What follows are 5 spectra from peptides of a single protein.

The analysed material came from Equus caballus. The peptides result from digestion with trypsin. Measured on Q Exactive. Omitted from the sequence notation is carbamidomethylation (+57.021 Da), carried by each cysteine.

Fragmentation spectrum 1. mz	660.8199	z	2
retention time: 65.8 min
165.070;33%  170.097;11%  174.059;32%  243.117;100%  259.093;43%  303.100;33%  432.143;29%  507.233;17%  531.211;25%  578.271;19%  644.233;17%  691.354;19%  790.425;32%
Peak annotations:
  259.09 int(EE)
  303.10 b2
  174.06 b1
  790.43 y8
  432.14 b3
  531.21 b4
  578.27 y6
  691.35 y7
  507.23 y5
Peptide candidates: {"[Acetyl]-MEEVVIAGMSGR": "99%"}

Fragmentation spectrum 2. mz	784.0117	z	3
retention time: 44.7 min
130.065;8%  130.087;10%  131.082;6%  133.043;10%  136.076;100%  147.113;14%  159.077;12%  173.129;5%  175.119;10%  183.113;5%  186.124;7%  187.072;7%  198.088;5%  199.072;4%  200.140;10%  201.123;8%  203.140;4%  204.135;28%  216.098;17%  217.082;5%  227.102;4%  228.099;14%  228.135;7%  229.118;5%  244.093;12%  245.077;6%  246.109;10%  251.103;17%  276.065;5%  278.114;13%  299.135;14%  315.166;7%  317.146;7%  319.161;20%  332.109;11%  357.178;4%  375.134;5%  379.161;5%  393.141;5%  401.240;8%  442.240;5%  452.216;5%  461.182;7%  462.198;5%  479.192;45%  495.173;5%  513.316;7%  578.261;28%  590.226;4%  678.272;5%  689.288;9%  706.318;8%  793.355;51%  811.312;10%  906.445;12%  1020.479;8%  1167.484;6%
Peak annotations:
  136.08 imm(Y)
  793.36 y7
  479.19 y4
  204.14 y2
  578.26 y5
  319.16 y3
  216.10 int(SQ)
  251.10 int(YS)
  228.10 b3-H2O
  299.14 b4-H2O
  147.11 y1
  278.11 int(YN)
  244.09 int(GAD)
  159.08 b2
  332.11 int(SED)
  133.04 imm(C(cam))
  246.11 b3
  200.14 int(NL-CO)
  130.09 y1-NH3
  811.31 b8
  689.29 y6-NH3
  706.32 y6
  1020.48 y9
  201.12 int(LS)
  315.17 int(NLS)
  186.12 y2-H2O
  461.18 y4-H2O
  187.07 int(AD)
  317.15 b4
  228.14 int(NL)
  245.08 int(ED)
  131.08 a2
  1167.48 b12
  375.13 int(VCD)
  495.17 int(YSED)
  678.27 b7-H2O
  462.20 b5-H2O
  217.08 int(SE)
  173.13 int(LS-CO)
  183.11 int(LS-H2O)
  229.12 int(DL)
  276.07 int(CD)
  198.09 int(SQ-H2O)
  393.14 int(DYN)
  379.16 int(GSAY)
  199.07 int(SE-H2O)
  357.18 int(DLGA)
Peptide candidates: {"TGSAYSEDLGADYNLSQVCDGK": "99%"}

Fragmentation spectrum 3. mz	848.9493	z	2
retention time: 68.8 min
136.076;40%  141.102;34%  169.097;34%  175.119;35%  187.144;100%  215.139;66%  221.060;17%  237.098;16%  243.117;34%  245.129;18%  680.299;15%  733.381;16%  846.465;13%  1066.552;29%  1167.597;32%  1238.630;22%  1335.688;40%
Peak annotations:
  187.14 a2
  215.14 b2
  1335.69 y11
  136.08 imm(Y)
  175.12 y1
  141.10 int(PA-CO)
  169.10 int(PA)
  1167.60 y9
  1066.55 y8
  1238.63 y10
  245.13 int(FP)
  733.38 y5
  846.47 y6
Peptide candidates: {"TLFPATGYLCLVWR": "99%"}

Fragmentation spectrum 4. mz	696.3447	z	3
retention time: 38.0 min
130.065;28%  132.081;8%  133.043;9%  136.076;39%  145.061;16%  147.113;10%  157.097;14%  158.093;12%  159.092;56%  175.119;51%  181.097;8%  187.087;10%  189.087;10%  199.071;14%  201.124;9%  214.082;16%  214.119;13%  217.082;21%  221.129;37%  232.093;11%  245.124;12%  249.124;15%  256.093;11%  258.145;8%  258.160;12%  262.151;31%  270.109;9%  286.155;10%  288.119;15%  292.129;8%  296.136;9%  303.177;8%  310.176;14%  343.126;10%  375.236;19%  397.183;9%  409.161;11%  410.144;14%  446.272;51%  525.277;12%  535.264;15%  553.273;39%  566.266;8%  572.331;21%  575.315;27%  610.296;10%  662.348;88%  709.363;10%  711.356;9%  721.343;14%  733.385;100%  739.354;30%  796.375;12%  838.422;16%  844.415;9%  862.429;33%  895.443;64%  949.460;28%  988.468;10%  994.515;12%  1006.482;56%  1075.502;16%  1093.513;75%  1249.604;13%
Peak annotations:
  733.39 y7
  662.35 y6
  1093.51 y11
  895.44 b9
  159.09 imm(W)
  1006.48 y10
  446.27 y4
  175.12 y1
  553.27 b6
  862.43 y8
  262.15 y2
  739.35 b7
  949.46 y9
  575.32 y5
  217.08 int(SE)
  375.24 y3
  838.42 b8
  145.06 int(SG)
  1075.50 y11-H2O
  214.08 int(SGS-H2O)
  288.12 int(SEA)
  535.26 b6-H2O
  199.07 int(SE-H2O)
  157.10 int(GV)
  721.34 b7-H2O
  1249.60 y13
  994.52 b10
  258.16 int(VW-CO)
  245.12 y2-NH3
  525.28 a6
  158.09 y1-NH3
  232.09 int(SGS)
  286.16 int(VW)
  189.09 int(SE-CO)
  988.47 y10-H2O
  201.12 int(LS)
  270.11 int(SEA-H2O)
  397.18 b4
  711.36 a7
  844.42 y8-H2O
  296.14 b3
  258.15 int(TGV)
Peptide candidates: {"GTHTGVWVGVSGSEASEALSR": "99%"}

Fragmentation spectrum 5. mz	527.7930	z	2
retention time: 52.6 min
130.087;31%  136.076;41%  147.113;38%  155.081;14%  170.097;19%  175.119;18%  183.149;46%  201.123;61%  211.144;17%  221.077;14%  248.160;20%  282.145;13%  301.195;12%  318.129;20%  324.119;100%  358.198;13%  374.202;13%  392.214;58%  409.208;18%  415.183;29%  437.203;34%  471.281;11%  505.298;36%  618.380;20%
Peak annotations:
  324.12 b3
  392.21 y4
  183.15 int(PL-CO)
  147.11 y1
  505.30 y5
  437.20 b4
  130.09 y1-NH3
  248.16 y2
  618.38 y6
  409.21 a4
  211.14 int(PL)
  374.20 y4-H2O
Peptide candidates: {"[Gln->pyro-Glu]-QDPLLIGSTK": "99%"}

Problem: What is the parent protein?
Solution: Fatty acid synthase (FASN, F7DDN1).